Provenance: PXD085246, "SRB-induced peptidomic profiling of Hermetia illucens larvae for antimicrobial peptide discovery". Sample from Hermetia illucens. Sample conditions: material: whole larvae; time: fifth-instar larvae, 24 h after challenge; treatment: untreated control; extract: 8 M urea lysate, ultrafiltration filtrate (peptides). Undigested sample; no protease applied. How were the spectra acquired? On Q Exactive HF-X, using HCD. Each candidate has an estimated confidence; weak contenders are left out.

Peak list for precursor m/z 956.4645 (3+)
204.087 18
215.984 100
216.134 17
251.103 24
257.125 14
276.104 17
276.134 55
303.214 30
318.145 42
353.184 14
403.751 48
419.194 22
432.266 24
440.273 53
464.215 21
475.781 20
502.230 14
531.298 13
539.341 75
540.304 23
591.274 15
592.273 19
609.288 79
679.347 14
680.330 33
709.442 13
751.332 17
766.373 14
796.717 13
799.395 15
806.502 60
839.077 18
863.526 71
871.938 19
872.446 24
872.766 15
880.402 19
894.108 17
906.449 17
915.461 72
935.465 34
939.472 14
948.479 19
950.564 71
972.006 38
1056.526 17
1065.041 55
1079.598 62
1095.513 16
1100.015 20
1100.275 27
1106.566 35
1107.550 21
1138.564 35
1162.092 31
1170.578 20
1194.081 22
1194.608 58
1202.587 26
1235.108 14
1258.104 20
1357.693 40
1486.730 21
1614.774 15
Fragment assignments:
ion	m/z
y2 +RK	303.214
y3 +H	440.273
y4 +V	539.341
y6 +GI	709.442
y7 +P	806.502
y7^2	403.751
y8 +G	863.526
y8^2	432.266
y9 +S	950.564
y9^2	475.781
y10 +E	1079.598
y10^2	540.304
y11 +D	1194.608
y12 +Y	1357.693
y12^2	679.347
y13 +E	1486.730
y14 +Q	1614.774
y15^2 +K	871.938
y16^2 +S	915.461
y17^2 +I	972.006
y18^2 +W	1065.041
y19^2 +M[+15.9949]	1138.564
y20^2 +Q	1202.587
b4	464.215
b5 +Q	592.273
y10-H2O^2	531.298
y14-NH3^2	799.395
y16-H2O^2	906.449
y18-NH3^2	1056.526
y19-CH4SO^2	1106.566
y20-NH3^2	1194.081
y21-NH3^2	1258.104
b3-H2O	318.145
SK internal	216.134
QQ internal	257.125
QM[+15.9949] internal	276.104
FQ internal	276.134
y15^2 M+1	872.446
Rank 1: STFQQM[+15.9949]WISKQEYDESGPGIVHRK (confidence 99%)
Formula: C126H191N35O40S; Share of listed intensity explained: 67%; Backbone bonds with an ion: 18 of 23; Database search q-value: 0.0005; Order taken from the database: S1-Q4, G19-I20, R23-K24